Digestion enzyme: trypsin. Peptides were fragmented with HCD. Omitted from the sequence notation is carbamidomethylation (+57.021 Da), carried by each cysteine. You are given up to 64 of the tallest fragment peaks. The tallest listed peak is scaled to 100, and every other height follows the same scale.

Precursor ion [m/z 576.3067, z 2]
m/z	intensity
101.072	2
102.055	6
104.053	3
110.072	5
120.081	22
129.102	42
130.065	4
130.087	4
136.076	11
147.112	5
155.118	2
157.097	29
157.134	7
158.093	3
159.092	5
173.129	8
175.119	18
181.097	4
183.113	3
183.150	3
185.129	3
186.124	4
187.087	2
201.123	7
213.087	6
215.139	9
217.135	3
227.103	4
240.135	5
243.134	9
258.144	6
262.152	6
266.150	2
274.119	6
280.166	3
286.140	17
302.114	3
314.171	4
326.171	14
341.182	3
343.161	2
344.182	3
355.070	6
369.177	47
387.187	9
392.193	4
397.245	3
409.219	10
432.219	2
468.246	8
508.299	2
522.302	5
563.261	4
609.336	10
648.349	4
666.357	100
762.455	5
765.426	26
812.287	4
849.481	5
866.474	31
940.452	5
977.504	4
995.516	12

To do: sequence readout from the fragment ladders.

Neutral mass 1150.599 Da (precursor m/z 576.3067, 2+).

y series, C-terminal end first, starting from the mass of water plus a proton (19.018):
y1 175.119: +156.101 = R
y2 262.152: +87.033 = S
y3 409.219: +147.067 = F
y4 522.302: +113.083 = L/I
y5 609.336: +87.034 = S
y6 666.357: +57.021 = G
y7 765.426: +99.069 = V
y8 866.474: +101.048 = T
y9 995.516: +129.042 = E
Last y ion to MH+: 156.09 = tentatively R, or G + V, order unknown

Take a proton (1.007) as the start and read the b series from the N-terminus:
b? 157.097: +156.090 = tentatively R, or G + V, order unknown
b? 286.140: +129.043 = E
b? 387.187: +101.047 = T

From these steps alone: <156.090>ETVGSLFSR. I and L are not distinguished.

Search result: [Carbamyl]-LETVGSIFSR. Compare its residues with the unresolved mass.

156.090 Da is [Carbamyl]-L, whose residues add up to 156.090.
Calculated mass 1150.598 Da; observed 1150.599 Da.

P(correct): 99%
Explained peaks: {"102.06": "Imm-E", "120.08": "Imm-F", "129.10": "a1+", "157.10": "b1+", "158.09": "y1-NH3+", "173.13": "internal TV-CO", "175.12": "y1+", "183.11": "internal TV-H2O", "201.12": "internal TV", "258.14": "a2+", "262.15": "y2+", "286.14": "b2+", "369.18": "b3-H2O+", "387.19": "b3+", "392.19": "y3-NH3+", "409.22": "y3+", "468.25": "b4-H2O+", "522.30": "y4+", "609.34": "y5+", "648.35": "y6-H2O+", "666.36": "y6+", "765.43": "y7+", "866.47": "y8+", "995.52": "y9+"}